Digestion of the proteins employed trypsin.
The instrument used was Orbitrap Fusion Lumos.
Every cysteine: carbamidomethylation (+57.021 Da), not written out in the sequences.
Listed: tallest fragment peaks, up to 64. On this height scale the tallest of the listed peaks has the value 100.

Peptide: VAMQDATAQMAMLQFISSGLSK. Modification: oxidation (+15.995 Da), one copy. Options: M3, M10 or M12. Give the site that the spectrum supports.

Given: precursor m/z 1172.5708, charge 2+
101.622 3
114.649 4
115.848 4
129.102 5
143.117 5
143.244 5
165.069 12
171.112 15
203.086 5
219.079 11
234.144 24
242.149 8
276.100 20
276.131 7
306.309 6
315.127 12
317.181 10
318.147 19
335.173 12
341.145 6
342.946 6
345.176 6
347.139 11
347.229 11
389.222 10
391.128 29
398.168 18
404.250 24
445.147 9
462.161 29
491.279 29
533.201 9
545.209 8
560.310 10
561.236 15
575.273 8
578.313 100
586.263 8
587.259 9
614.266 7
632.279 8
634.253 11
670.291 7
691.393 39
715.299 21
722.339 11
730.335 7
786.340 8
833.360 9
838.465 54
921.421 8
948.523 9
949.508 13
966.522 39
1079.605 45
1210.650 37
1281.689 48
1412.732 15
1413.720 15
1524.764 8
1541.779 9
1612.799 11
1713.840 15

The site is M3, and the peptide is written VAM[+15.9949]QDATAQMAMLQFISSGLSK. The observation of b3 at 318.147, b5 at 561.236 and y13 at 1412.732 is consistent with M3 and inconsistent with M10. A modification at M3 accounts for b3 at 318.147, y11 at 1210.650 and y12 at 1281.689, whereas one at M12 does not.

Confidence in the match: very strong, 99%
Fragment annotation: 234.144 -> y2, 347.229 -> y3, 404.250 -> y4, 491.279 -> y5, 578.313 -> y6, 691.393 -> y7, 838.465 -> y8, 966.522 -> y9, 1079.605 -> y10, 1210.650 -> y11, 1281.689 -> y12, 1412.732 -> y13, 171.112 -> b2, 318.147 -> b3, 561.236 -> b5, 129.102 -> y1-18, 560.310 -> y6-18, 948.523 -> y9-18, 949.508 -> y9-17, 614.266 -> b6-18, 715.299 -> b7-18, 786.340 -> b8-18, 143.117 -> a2, 203.086 -> int. MA, 219.079 -> int. AM[+15.9949], 242.149 -> int. LQ, 276.100 -> int. M[+15.9949]Q, 315.127 -> int. QDA, 345.176 -> int. ISSG, 347.139 -> int. AM[+15.9949]Q, 391.128 -> int. M[+15.9949]QD, 462.161 -> int. AM[+15.9949]QD